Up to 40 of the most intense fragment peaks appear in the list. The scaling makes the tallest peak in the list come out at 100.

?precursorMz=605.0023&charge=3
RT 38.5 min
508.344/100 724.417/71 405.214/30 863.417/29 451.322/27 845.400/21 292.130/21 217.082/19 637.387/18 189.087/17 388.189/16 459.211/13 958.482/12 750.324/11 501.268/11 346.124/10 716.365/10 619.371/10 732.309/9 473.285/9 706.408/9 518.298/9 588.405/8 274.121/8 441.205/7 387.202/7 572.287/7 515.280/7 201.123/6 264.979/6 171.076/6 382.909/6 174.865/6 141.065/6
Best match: QYIISEELISEGK[TMTpro]
Match confidence: very strong, 99%
Mods: a TMTpro tag on K13; Monoisotopic mass: 1811.9841 Da; Mass error: +0.5 ppm; Matched intensity: 84%; Bonds covered: 8 of 12; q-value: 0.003; Protein's organism: Homo sapiens; Precursor neutral mass: 1811.985 Da
Assignments: int(SE-CO) 189.087; int(IS) 201.123; int(SE) 217.082; b2-H2O 274.121; b2 292.130; int(SEE) 346.124; b3-H2O 387.202; b3-NH3 388.189; b3 405.214; y1 451.322; int(ISEE) 459.211; b4-NH3 501.268; y2 508.344; b4 518.298; y3-H2O 619.371; y3 637.387; y4-H2O 706.408; b6-H2O 716.365; y4 724.417; b7-H2O 845.400; b7 863.417; b8-H2O 958.482

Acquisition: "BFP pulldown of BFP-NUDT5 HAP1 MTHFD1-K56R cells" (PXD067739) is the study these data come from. Sampled organism(s): Homo sapiens. BFP immunoprecipitation, FASP digestion, TMT labelling, pooling, high-pH fractionation into six fractions; nanoLC C18 30 min gradient on Orbitrap Fusion Lumos, DDA with HCD MS2 and a targeted inclusion list. Sample details: strain: HAP1; material: cells; genotype: MTHFD1 K56R; extract: BFP pulldown. For digestion, trypsin was used. Measured on Orbitrap Fusion Lumos (HCD).